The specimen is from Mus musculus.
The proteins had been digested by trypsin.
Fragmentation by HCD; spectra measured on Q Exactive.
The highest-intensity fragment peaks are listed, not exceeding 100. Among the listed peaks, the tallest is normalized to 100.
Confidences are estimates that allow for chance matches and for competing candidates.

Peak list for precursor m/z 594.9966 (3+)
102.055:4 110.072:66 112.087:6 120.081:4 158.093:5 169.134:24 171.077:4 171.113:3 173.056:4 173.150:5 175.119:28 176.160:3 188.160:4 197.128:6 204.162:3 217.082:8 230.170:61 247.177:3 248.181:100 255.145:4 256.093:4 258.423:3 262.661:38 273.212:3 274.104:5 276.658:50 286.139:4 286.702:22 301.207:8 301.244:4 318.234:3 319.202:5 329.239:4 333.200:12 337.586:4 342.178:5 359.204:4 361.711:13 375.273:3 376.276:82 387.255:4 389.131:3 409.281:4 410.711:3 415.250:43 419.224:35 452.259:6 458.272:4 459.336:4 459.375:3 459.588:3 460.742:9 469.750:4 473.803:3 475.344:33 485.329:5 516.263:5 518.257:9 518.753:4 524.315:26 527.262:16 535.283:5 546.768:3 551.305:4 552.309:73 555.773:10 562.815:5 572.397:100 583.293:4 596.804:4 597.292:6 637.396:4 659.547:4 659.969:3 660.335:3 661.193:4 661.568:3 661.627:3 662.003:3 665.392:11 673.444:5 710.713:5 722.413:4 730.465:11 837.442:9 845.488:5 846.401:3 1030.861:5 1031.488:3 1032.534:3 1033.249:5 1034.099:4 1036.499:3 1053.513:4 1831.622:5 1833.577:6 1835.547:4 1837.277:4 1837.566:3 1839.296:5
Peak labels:
m/z 376.276: y1 +K[TMT6plex]
m/z 475.344: y2 +V
m/z 572.397: y3 +P
m/z 286.702: y3++
m/z 673.444: y4 +T
m/z 730.465: y5 +G
m/z 845.488: y6 +D
m/z 301.207: b1 +[TMT6plex]-A
m/z 415.250: b2 +N
m/z 552.309: b3 +H
m/z 276.658: b3++
m/z 665.392: b4 +L
m/z 333.200: b4++
m/z 722.413: b5 +G
m/z 361.711: b5++
m/z 837.442: b6 +D
m/z 419.224: b6++
m/z 469.750: b7++ +T
m/z 1053.513: b8 +D
m/z 527.262: b8++
m/z 555.773: b9++ +G
m/z 535.283: b3-NH3
m/z 410.711: b6-NH3++
m/z 460.742: b7-H2O++
m/z 1036.499: b8-NH3
m/z 518.257: b8-H2O++
m/z 518.753: b8-NH3++
m/z 546.768: b9-H2O++
m/z 597.292: b10-H2O++
m/z 273.212: a1
m/z 387.255: a2
m/z 524.315: a3
m/z 637.396: a4
m/z 169.134: int. PV-CO
m/z 171.113: int. LG
m/z 173.056: int. GD
m/z 197.128: int. PV
m/z 217.082: int. DT
m/z 256.093: int. GDT-H2O
m/z 274.104: int. GDT
m/z 286.139: int. LGD
m/z 389.131: int. GDTD
m/z 110.072: immonium H
m/z 230.170: tag ion
Call: [TMT6plex]-ANHLGDTDGTPVK[TMT6plex] (99%)
Elemental formula: C71[13C]8H129N19[15N]2O25; Explained intensity: 68%; Bonds covered: 12 of 12; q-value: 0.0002; Species: Mus musculus; Order not shown by the fragments: none